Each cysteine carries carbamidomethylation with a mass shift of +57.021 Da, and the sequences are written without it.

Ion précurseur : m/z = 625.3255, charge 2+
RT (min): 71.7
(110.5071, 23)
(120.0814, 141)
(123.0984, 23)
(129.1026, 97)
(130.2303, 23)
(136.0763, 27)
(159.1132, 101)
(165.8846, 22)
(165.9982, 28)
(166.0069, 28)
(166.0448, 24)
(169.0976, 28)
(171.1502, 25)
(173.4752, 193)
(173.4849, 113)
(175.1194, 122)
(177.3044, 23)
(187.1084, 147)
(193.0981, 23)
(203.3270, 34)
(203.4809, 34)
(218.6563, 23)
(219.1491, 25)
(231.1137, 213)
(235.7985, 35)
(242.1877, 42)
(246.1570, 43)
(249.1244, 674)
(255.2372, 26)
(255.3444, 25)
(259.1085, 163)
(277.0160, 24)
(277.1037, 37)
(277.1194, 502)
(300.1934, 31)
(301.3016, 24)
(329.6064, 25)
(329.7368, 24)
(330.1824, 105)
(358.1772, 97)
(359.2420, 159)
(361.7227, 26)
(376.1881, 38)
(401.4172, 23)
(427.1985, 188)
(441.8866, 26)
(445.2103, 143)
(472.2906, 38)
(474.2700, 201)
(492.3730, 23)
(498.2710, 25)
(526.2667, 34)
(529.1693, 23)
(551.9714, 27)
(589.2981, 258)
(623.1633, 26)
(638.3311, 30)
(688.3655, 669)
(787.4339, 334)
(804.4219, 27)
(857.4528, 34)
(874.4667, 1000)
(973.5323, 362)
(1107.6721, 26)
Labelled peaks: 175.1194: y1 +R, 246.1570: y2 +A, 359.2420: y3 +L, 474.2700: y4 +D, 589.2981: y5 +D, 688.3655: y6 +V, 787.4339: y7 +V, 874.4667: y8 +S, 973.5323: y9 +V, 277.1194: b2 +EF, 376.1881: b3 +V, 259.1085: b2-H2O, 358.1772: b3-H2O, 445.2103: b4-H2O, 249.1244: a2, 159.1132: int(VS-CO), 169.0976: int(VS-H2O), 187.1084: int(VS), 120.0814: F immonium
Peptide matches:
#1 EFVSVVDDLAR [very strong]
Modifications: none
Elemental formula: C55H88N14O19
Calculated mass: 1248.6350 Da
Cleavages seen: 9 of 10
Source protein: AMP-binding enzyme family protein (DVU_3065, Q726P1)
Location: 41-51

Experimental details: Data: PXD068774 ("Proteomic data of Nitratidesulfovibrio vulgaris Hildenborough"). Taxon: Nitratidesulfovibrio vulgaris str. Hildenborough. The study examines how the sulfonamide antibiotic sulfamethoxazole (SMX) affects the physiology and proteome of the sulfate-reducing bacterium Nitratidesulfovibrio vulgaris Hildenborough, which transforms SMX anaerobically. Triplicate cultures grown on hydrogen plus acetate with sulfate, with or without 100 µM SMX, and SMX cultures grown with lactate and sulfate were harvested in stationary phase for label-free shotgun proteomics. Sample conditions: strain: Hildenborough DSM 644; material: whole cell pellet; treatment: no sulfamethoxazole; dose: 0 µM; medium: hydrogen, acetate, sulfate; time: day 31, late stationary phase; extract: tryptic digest of crude extract. Protease: trypsin. Acquisition: HCD on Orbitrap Fusion.